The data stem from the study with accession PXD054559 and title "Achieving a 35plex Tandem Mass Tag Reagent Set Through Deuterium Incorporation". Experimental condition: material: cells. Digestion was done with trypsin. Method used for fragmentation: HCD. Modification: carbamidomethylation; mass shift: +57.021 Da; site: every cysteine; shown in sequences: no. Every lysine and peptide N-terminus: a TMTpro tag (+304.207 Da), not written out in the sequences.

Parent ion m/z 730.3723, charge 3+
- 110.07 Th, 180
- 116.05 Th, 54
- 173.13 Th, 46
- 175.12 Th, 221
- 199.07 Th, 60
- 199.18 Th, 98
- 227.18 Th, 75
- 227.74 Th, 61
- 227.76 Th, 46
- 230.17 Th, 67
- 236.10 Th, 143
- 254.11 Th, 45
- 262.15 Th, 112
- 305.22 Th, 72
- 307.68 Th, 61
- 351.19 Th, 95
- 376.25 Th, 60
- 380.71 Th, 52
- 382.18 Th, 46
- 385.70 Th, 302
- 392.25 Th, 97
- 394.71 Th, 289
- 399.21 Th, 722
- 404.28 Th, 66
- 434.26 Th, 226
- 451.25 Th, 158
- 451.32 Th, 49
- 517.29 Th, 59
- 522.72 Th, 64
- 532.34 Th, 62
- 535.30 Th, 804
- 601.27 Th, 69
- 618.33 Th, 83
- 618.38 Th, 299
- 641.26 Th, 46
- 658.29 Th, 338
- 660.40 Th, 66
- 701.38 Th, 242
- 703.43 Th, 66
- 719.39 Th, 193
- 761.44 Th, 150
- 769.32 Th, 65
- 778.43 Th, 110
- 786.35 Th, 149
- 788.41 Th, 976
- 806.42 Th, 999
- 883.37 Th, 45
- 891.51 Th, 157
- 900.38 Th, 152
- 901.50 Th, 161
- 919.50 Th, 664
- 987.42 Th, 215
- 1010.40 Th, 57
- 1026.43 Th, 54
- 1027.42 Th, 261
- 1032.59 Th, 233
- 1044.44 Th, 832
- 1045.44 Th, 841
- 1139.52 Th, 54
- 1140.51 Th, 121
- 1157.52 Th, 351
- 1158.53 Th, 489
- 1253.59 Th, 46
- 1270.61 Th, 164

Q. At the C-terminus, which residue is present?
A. Residue: arginine (R).

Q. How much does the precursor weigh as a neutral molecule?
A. With 1.00728 as the proton mass, (m/z − 1.00728) × 3 = 2188.095 Da.

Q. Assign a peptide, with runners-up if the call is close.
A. ETPSSILLGSNQGSDHSR
Chance of being right: 99%

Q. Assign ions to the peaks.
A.
imm(H): 110.07
y1: 175.12
IL-CO internal: 199.18
IL internal: 227.18
y2: 262.15
cleaved tag: 305.22
y3-NH3: 382.18
y3: 399.21
b1: 434.26
b2-H2O: 517.29
y10++: 522.72
b2: 535.30
y5: 601.27
y6-NH3: 641.26
y6: 658.29
b4-H2O: 701.38
b4: 719.39
y7-NH3: 769.32
a5: 778.43
y7: 786.35
b5-H2O: 788.41
b5: 806.42
y8-NH3: 883.37
a6: 891.51
y8: 900.38
b6-H2O: 901.50
b6: 919.50
y9: 987.42
y10-H2O: 1026.43
y10-NH3: 1027.42
b7: 1032.59
y10: 1044.44
y10 isotope: 1045.44
y11-H2O: 1139.52
y11-NH3: 1140.51
y11: 1157.52
y11 isotope: 1158.53
y12-NH3: 1253.59
y12: 1270.61